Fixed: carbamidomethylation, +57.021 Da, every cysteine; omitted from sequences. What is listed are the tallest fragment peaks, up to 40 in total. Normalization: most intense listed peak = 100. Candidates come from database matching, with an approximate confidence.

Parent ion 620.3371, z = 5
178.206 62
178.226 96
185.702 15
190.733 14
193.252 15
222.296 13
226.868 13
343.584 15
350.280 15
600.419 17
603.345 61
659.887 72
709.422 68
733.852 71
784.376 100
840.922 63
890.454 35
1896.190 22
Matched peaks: 733.852 y13++; 784.376 y14++ +T; 840.922 y15++ +L; 890.454 y16++ +V; 603.345 b11++; 659.887 b12++ +I; 709.422 b13++ +V
Candidates, best first: {"ARGFFKKGDVVIVLTGWRPGSGFTNTMR": "60%"}

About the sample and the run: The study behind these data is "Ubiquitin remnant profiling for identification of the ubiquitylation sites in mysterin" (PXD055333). Sample: Homo sapiens. The sample: strain: HEK293T; material: cells; genotype: mysterin RING finger and RZ finger mutant (H4014N/H4509A) overexpression; extract: K-ε-GG ubiquitin remnant peptide enrichment. Proteolytic enzyme: trypsin. Data were collected with HCD fragmentation on Orbitrap Fusion Lumos.